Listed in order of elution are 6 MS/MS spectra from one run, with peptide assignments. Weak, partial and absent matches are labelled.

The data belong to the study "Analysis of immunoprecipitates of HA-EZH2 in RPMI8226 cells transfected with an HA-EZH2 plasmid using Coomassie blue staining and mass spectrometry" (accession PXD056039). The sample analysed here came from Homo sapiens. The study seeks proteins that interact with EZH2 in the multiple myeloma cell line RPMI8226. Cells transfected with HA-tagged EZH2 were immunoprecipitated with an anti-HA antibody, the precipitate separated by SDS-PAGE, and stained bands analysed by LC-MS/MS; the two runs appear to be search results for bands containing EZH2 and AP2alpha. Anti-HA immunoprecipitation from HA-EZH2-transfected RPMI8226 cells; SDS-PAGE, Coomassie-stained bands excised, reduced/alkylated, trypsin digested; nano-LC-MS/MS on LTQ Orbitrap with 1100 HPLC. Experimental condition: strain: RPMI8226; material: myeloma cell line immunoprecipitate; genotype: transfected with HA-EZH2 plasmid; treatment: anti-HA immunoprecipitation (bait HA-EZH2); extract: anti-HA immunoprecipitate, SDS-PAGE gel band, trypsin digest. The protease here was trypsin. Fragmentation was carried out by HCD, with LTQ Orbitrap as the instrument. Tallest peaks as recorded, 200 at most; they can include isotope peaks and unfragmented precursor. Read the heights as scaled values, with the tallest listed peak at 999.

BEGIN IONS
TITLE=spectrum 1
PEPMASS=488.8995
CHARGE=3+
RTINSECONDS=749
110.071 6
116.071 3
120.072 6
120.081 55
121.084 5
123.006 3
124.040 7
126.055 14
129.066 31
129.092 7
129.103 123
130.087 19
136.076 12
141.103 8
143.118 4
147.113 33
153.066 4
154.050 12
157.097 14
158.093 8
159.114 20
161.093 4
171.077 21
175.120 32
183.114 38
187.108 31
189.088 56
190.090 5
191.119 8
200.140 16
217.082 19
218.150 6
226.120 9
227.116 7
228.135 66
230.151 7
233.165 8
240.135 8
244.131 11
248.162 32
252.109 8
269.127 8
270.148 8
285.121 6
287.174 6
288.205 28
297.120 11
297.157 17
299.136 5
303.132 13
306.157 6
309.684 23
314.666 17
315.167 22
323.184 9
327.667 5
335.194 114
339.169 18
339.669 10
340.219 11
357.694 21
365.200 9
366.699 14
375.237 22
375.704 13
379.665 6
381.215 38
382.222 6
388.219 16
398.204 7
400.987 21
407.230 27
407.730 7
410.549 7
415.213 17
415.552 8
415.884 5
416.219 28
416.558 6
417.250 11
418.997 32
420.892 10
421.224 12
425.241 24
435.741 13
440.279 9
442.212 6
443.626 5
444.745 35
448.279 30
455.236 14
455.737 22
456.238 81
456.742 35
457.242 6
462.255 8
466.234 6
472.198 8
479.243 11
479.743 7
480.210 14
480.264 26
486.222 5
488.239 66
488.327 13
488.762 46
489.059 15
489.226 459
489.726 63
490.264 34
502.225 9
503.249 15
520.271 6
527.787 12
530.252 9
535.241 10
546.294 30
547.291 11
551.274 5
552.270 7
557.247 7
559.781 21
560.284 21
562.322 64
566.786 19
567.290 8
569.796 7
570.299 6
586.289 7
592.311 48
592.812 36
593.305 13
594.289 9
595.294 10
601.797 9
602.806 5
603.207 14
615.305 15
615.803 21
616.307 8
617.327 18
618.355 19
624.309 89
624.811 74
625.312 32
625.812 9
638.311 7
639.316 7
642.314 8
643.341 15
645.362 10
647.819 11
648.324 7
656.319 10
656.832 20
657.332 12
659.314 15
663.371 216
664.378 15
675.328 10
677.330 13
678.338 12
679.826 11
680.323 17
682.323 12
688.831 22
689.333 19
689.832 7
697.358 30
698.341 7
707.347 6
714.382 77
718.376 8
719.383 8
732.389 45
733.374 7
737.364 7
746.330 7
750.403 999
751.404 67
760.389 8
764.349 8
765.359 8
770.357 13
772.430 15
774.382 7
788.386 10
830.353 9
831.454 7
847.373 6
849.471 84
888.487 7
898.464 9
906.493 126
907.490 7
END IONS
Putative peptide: SEERPM(ox)TAEELR via the M+1 peak, probability 0.90
Peak annotations: 158.093 y1-NH3; 175.120 y1; 189.088 a2; 190.090 a2 iso1; 217.082 b2; 288.205 y2; 417.250 y3; 502.225 b4; 527.787 y9-CH4SO^2; 546.294 y4; 551.274 y9-NH3^2; 559.781 y9^2; 560.284 y9^2 iso1; 592.311 y10-CH4SO^2; 592.812 y10-CH4SO^2 iso1; 615.305 y10-H2O^2; 615.803 y10-NH3^2; 616.307 y10-NH3^2 iso1; 617.327 y5; 624.309 y10^2; 624.811 y10^2 iso1; 625.312 y10^2 iso2; 625.812 y10^2 iso3; 656.832 y11-CH4SO^2; 657.332 y11-CH4SO^2 iso1; 679.826 y11-H2O^2; 680.323 y11-NH3^2; 682.323 b6-CH4SO; 688.831 y11^2; 689.333 y11^2 iso1; 689.832 y11^2 iso2; 718.376 y6; 719.383 y6 iso1; 746.330 b6; 830.353 b7-NH3; 847.373 b7; 898.464 y8-CH4SO

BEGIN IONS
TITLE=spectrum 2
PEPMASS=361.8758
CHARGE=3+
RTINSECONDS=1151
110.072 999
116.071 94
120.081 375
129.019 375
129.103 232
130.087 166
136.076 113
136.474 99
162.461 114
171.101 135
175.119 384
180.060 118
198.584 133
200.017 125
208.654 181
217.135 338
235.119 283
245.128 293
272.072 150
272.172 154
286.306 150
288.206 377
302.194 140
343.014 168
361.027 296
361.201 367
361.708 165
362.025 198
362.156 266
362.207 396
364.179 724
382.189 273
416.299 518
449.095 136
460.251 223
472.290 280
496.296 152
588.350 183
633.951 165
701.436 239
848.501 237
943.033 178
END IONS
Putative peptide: HPFLGDLRK via the M+1 peak, probability 0.98
Peak annotations: 110.072 H immonium; 120.081 F immonium; 129.103 y1-H2O; 130.087 y1-NH3; 208.654 y3^2; 217.135 internal PF-CO; 235.119 b2; 245.128 internal PF; 364.179 b3-H2O; 382.189 b3; 416.299 y3; 588.350 y5; 701.436 y6; 848.501 y7

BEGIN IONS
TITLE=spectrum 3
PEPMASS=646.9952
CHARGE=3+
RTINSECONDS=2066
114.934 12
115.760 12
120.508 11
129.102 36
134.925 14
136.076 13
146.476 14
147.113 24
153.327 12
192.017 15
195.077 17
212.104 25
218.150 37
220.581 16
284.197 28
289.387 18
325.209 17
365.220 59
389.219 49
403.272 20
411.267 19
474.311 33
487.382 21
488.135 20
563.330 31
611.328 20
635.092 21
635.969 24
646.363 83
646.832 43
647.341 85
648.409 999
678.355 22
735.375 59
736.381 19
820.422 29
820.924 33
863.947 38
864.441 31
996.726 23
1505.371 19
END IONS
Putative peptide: NPSGINDDYGQLKNFKK via the M+1 peak, probability 0.90
Peak annotations: 129.102 y1-H2O; 136.076 Y immonium; 147.113 y1; 195.077 b2-NH3; 212.104 b2; 563.330 y9^2; 678.355 y11^2; 735.375 y12^2; 820.422 y14^2; 820.924 y14^2 iso1; 863.947 y15^2; 864.441 y15^2 iso1

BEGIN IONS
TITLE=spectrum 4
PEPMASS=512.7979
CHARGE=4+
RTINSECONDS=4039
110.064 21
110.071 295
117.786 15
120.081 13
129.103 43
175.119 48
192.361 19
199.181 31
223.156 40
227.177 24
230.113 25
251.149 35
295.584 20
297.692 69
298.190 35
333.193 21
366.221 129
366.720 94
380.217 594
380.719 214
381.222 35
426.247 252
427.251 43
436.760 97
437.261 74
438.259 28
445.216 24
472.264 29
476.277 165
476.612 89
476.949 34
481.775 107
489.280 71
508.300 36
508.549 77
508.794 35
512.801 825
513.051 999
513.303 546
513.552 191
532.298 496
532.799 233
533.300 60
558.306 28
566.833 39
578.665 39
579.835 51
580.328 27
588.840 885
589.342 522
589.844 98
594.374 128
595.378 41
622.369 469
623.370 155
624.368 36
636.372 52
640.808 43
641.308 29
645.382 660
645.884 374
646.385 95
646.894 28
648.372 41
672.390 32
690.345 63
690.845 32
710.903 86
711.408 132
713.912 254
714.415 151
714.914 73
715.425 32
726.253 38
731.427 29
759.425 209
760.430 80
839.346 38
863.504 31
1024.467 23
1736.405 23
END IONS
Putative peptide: (fo)-RIQPVHILTSVSSLRGTR, probability 0.85; or none of these, probability 0.15
Peak annotations: 110.071 H immonium; 175.119 y1; 199.181 internal IL-CO; 223.156 internal HI-CO; 227.177 internal IL; 251.149 internal HI; 333.193 y3; 380.217 b6^2; 380.719 b6^2 iso1; 381.222 b6^2 iso2; 426.247 b3; 427.251 b3 iso1; 436.760 b7^2; 437.261 b7^2 iso1; 438.259 y8^2; 472.264 y4-NH3; 476.277 y13^3; 476.612 y13^3 iso1; 476.949 y13^3 iso2; 481.775 y9^2; 508.300 prec-H2O^4; 508.549 prec-NH3^4; 512.801 prec^4; 513.051 prec^4 iso1; 513.303 prec^4 iso2; 513.552 prec^4 iso3; 532.298 y10^2; 532.799 y10^2 iso1; 533.300 y10^2 iso2; 579.835 y11-H2O^2; 580.328 y11-NH3^2; 588.840 y11^2; 589.342 y11^2 iso1; 589.844 y11^2 iso2; 594.374 a5; 595.378 a5 iso1; 622.369 b5; 623.370 b5 iso1; 624.368 b5 iso2; 636.372 y12-H2O^2; 645.382 y12^2; 645.884 y12^2 iso1; 646.385 y12^2 iso2; 713.912 y13^2; 714.415 y13^2 iso1; 714.914 y13^2 iso2; 759.425 b6; 760.430 b6 iso1

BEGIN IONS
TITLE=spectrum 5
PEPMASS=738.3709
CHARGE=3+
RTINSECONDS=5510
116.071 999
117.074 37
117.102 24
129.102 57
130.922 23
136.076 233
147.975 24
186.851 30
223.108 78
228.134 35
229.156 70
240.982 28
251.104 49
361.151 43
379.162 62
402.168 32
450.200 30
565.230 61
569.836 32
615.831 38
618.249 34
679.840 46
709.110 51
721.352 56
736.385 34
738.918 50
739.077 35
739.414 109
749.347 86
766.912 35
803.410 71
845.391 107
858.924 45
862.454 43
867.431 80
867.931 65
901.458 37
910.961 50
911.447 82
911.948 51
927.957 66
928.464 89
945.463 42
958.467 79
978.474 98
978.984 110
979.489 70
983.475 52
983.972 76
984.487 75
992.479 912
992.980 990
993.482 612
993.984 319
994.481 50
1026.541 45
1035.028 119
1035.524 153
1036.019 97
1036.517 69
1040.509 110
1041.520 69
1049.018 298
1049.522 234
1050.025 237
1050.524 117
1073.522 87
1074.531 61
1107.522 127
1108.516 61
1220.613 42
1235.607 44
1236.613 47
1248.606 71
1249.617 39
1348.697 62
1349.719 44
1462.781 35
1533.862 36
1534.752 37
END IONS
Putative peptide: YSQADALKYVGIEREMEIP via the M+1 peak, probability 0.99
Peak annotations: 116.071 y1; 117.074 y1 iso1; 136.076 Y immonium; 223.108 a2; 229.156 y2; 251.104 b2; 361.151 b3-H2O; 379.162 b3; 450.200 b4; 565.230 b5; 618.249 b6-H2O; 721.352 a7; 749.347 b7; 927.957 b16^2; 928.464 b16^2 iso1; 983.475 b17-H2O^2; 983.972 b17-NH3^2; 992.479 b17^2; 992.980 b17^2 iso1; 993.482 b17^2 iso2; 993.984 b17^2 iso3; 1040.509 b9; 1041.520 b9 iso1; 1049.018 b18^2; 1049.522 b18^2 iso1; 1050.025 b18^2 iso2; 1050.524 b18^2 iso3; 1073.522 y9; 1074.531 y9 iso1

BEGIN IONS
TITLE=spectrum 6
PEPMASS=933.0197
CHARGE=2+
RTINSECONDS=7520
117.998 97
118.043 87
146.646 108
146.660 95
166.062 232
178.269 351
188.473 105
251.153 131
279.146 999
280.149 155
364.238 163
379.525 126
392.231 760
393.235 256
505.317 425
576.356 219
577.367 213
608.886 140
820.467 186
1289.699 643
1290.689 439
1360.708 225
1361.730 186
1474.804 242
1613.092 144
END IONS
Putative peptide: (fo)-HLLLAPSDVAGWGIFIK, probability 0.40; or none of these, probability 0.60
Peak annotations: 166.062 b1; 251.153 a2; 279.146 b2; 280.149 b2 iso1; 364.238 a3; 392.231 b3; 393.235 b3 iso1; 505.317 b4; 576.356 b5; 577.367 y5; 820.467 y7; 1289.699 y12; 1360.708 y13